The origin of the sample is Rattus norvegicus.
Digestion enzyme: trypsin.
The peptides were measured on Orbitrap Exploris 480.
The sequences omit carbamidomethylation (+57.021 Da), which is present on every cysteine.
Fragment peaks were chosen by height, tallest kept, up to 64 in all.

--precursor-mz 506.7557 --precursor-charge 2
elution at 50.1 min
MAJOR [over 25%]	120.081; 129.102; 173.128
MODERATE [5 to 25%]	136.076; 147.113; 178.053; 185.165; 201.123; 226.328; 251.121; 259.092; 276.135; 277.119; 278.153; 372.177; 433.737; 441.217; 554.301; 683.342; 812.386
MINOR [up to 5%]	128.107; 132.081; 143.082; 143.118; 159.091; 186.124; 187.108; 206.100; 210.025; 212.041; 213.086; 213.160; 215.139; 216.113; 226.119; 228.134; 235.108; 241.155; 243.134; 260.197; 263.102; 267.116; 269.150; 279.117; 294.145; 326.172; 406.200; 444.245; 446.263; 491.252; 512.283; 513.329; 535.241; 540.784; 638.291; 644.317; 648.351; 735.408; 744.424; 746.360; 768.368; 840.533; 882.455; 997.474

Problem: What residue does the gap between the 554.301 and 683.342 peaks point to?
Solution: A gap of 129.041 fits glutamate (E), residue mass 129.043.

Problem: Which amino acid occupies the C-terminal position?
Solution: K, lysine.

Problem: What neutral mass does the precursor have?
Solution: 1011.497 Da. Working: subtract the proton mass 1.00728 from the m/z, then multiply by 2.

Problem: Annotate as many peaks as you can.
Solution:
129.102  y1-H2O
136.076  Imm-Y
147.113  y1
173.128  a2
201.123  b2
215.139  int. LE-CO
243.134  int. LE
259.092  int. EE
278.153  y2
372.177  int. LEE
406.200  int. EIY
441.217  y3
535.241  int. EEIY
554.301  y4
683.342  y5
812.386  y6

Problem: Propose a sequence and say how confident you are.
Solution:
1. SLEEIYMK	almost certain, 99%

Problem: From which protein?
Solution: Protein IMPACT (Impact, Q5GFD9), residues 88 to 95.